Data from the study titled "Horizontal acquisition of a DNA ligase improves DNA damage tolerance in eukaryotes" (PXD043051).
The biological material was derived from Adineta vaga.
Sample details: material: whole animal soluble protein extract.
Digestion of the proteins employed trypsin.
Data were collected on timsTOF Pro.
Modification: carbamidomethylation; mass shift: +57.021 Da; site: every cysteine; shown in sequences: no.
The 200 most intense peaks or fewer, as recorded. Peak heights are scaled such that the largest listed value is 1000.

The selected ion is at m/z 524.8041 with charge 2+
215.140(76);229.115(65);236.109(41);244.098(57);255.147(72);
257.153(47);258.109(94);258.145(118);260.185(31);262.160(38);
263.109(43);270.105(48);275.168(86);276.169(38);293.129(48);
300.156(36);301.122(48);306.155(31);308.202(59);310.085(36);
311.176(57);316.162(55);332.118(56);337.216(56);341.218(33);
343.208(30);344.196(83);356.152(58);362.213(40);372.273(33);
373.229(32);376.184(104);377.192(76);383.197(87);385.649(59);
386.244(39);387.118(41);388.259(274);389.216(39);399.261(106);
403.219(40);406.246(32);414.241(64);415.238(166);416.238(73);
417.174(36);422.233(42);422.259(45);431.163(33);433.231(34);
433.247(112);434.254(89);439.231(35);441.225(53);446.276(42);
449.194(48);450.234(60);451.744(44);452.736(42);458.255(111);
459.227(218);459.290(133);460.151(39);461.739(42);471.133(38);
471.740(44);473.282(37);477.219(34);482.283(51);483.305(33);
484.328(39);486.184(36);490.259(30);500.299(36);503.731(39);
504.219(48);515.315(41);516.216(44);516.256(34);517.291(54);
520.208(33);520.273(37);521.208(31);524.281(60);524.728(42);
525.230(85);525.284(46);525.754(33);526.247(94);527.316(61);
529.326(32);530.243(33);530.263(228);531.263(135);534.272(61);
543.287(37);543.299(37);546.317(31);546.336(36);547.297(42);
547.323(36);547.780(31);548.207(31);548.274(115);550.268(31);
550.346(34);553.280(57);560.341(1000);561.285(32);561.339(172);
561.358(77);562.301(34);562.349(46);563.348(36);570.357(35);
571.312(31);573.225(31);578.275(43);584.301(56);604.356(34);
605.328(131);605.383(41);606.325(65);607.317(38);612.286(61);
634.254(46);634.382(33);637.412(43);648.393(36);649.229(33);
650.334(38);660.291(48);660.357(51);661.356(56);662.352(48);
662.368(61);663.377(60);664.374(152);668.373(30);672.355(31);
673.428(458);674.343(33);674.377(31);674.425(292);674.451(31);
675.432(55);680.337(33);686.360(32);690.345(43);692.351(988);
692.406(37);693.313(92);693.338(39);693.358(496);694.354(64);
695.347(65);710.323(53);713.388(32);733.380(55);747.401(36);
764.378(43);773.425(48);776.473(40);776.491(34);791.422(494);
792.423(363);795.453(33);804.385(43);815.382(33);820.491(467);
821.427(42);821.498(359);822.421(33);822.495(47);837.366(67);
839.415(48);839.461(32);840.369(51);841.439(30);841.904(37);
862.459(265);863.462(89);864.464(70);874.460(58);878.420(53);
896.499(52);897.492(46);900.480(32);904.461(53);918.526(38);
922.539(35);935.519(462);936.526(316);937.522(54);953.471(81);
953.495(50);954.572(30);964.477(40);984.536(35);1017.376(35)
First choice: IDFITAIQK (confidence 0.99)
PTMs: none | Chemical formula: C49H81N11O14 | Monoisotopic mass: 1047.5964 Da | Mass error: -2.7 ppm | Explained intensity: 30% | Measured neutral mass: 1047.594 Da | Residues the ladder does not order: Q8-K9
Matched peaks: 229.115 -> b2+ | 258.145 -> y2-NH3+ | 275.168 -> y2+ | 276.169 -> y2+ iso1 | 337.216 -> y6++ | 376.184 -> b3+ | 388.259 -> y3+ | 399.261 -> int. ITAI | 433.247 -> int. FITA | 459.290 -> y4+ | 560.341 -> y5+ | 561.339 -> y5+ iso1 | 661.356 -> b6+ | 673.428 -> y6+ | 674.425 -> y6+ iso1 | 675.432 -> y6+ iso2 | 820.491 -> y7+ | 821.498 -> y7+ iso1 | 822.495 -> y7+ iso2 | 935.519 -> y8+ | 936.526 -> y8+ iso1 | 937.522 -> y8+ iso2